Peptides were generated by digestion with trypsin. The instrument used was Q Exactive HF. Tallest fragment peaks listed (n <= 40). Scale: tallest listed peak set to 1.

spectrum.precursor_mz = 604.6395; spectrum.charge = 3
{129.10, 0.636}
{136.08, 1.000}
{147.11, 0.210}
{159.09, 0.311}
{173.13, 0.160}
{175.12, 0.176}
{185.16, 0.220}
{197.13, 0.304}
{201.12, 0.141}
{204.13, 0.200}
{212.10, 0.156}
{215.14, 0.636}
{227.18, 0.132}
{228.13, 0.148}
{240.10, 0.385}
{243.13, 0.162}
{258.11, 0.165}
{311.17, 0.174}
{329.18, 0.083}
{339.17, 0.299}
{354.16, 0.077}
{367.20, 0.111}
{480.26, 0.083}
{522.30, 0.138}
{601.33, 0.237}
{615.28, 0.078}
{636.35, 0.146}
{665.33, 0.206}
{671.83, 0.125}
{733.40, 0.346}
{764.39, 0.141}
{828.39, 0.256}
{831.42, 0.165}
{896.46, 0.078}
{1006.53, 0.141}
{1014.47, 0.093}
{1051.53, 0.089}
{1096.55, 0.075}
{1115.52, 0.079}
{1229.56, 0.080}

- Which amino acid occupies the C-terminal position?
  K, lysine.

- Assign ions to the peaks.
  129.10 -> y1-18, 136.08 -> imm Y, 147.11 -> y1, 159.09 -> imm W, 240.10 -> b2-18, 258.11 -> b2, 329.18 -> a3, 339.17 -> b3-18, 601.33 -> y6-64, 615.28 -> y10^2, 665.33 -> y6, 671.83 -> y11^2, 764.39 -> y7-64, 828.39 -> y7, 1014.47 -> y8, 1115.52 -> y9, 1229.56 -> y10

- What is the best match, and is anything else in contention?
  EQVIINTWYGGEM[Oxidation]KK
P(correct): 99%
Also possible: -